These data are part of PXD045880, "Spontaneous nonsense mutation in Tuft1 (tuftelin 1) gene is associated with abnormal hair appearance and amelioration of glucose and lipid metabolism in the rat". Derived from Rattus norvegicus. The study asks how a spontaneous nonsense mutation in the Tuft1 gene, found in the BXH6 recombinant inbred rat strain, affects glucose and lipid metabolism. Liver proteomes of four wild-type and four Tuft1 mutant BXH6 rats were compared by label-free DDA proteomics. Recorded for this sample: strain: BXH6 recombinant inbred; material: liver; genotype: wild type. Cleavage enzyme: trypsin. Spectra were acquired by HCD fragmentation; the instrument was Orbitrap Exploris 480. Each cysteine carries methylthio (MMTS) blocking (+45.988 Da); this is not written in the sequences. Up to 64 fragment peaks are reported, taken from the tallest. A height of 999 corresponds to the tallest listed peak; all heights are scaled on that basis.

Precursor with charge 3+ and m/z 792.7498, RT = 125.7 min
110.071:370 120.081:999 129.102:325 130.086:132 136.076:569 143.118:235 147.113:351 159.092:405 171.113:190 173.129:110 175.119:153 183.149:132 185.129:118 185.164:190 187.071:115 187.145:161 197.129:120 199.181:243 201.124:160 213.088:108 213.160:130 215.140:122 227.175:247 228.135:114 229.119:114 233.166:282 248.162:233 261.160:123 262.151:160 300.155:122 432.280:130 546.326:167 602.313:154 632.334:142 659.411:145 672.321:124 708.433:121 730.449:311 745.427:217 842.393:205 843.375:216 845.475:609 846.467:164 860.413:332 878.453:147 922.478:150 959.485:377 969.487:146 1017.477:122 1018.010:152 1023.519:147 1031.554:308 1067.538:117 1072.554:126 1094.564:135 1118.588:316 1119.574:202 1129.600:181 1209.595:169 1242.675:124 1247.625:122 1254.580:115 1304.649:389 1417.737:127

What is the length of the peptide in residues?
22 residues in total.

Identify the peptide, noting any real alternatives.
LFNDSSPVVLGESWDALNAITK (0.90)

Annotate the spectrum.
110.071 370 unknown
120.081 999 F immonium
129.102 325 y1-18
130.086 132 y1-17
136.076 569 unknown
143.118 235 internal LG-28
147.113 351 y1
159.092 405 W immonium
171.113 190 internal LG
173.129 110 unknown
175.119 153 unknown
183.149 132 unknown
185.129 118 internal AL
185.164 190 internal VL-28
187.071 115 internal GE
187.145 161 internal IT-28
197.129 120 internal PV
199.181 243 unknown
201.124 160 unknown
213.088 108 unknown
213.160 130 internal VL
215.140 122 internal IT
227.175 247 unknown
228.135 114 internal LN
229.119 114 unknown
233.166 282 a2
248.162 233 y2
261.160 123 b2
262.151 160 unknown
300.155 122 internal LGE
432.280 130 y4
546.326 167 y5
602.313 154 unknown
632.334 142 unknown
659.411 145 y6
672.321 124 unknown
708.433 121 unknown
730.449 311 y7
745.427 217 unknown
842.393 205 unknown
843.375 216 unknown
845.475 609 y8
846.467 164 unknown
860.413 332 b8
878.453 147 unknown
922.478 150 unknown
959.485 377 b9
969.487 146 unknown
1017.477 122 unknown
1018.010 152 unknown
1023.519 147 unknown
1031.554 308 y9
1067.538 117 unknown
1072.554 126 unknown
1094.564 135 unknown
1118.588 316 y10
1119.574 202 unknown
1129.600 181 b11
1209.595 169 unknown
1242.675 124 unknown
1247.625 122 y11
1254.580 115 unknown
1304.649 389 y12
1417.737 127 y13

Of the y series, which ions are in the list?
y1, y2, y4, y5, y6, y7, y8, y9, y10, y11, y12 and y13.

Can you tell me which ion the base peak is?
m/z 120.081 is assigned as F immonium, that is, the immonium ion of phenylalanine.

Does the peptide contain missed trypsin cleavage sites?
Missed sites: 0.

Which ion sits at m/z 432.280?
m/z 432.280 corresponds to y4, i.e. the last 4 residues (AITK), charge 1+.